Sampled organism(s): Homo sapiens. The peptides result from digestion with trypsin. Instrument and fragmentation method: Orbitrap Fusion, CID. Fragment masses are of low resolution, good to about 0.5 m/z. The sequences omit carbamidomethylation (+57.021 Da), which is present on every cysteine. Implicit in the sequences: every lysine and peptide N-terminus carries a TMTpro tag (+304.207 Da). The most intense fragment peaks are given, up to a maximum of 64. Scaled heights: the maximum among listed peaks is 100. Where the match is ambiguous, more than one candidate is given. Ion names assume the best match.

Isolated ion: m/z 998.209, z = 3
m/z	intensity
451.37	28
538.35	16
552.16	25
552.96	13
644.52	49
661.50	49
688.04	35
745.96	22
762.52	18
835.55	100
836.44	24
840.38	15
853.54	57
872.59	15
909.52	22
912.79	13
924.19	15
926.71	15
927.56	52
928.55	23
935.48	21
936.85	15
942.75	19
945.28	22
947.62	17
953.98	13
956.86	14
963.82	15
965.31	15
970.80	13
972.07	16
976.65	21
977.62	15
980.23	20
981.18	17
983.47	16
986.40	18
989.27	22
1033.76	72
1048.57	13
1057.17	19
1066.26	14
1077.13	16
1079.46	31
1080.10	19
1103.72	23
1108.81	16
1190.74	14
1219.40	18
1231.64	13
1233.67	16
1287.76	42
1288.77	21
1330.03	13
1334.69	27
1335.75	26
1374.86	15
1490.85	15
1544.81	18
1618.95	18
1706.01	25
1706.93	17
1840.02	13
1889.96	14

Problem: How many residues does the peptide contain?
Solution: 23 residues in total.

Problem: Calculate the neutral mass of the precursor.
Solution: Mass (neutral) 2991.605 Da, computed as (m/z − 1.00728) × 3.

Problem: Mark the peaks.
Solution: y1 +K = 451.37; y2 +S = 538.35; y5 +PSL = 835.55; y8 +PGN = 1103.72; y9 +S = 1190.74; y10 +P = 1287.76; y10^2+ = 644.52; y11 +S = 1374.86; y11^2+ = 688.04; y14^2+ +QLQ = 872.59; y17^2+ +PPQ = 1033.76; y18^2+ +S = 1077.13; b5 = 840.38; b6 +S = 927.56; b11 = 1490.85; b11^2+ = 745.96; b12 +Q = 1618.95; b13 +S = 1706.01; b13^2+ = 853.54; b15 +PS = 1889.96; b18^2+ +PGN = 1079.46; b6-H2O = 909.52; b9-H2O = 1231.64; b21-H2O^2+ = 1219.40; y15^2+ or b15-H2O^2+ = 936.85; y5 iso1 = 836.44; b6 iso1 = 928.55; y10 iso1 = 1288.77; b13 iso1 = 1706.93

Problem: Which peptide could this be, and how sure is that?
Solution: FLSTSSPPQQLQSPSPGNPSLSK
Confidence: confident

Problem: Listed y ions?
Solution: y1, y2, y5, y8, y9, y10, y11, y14, y17 and y18.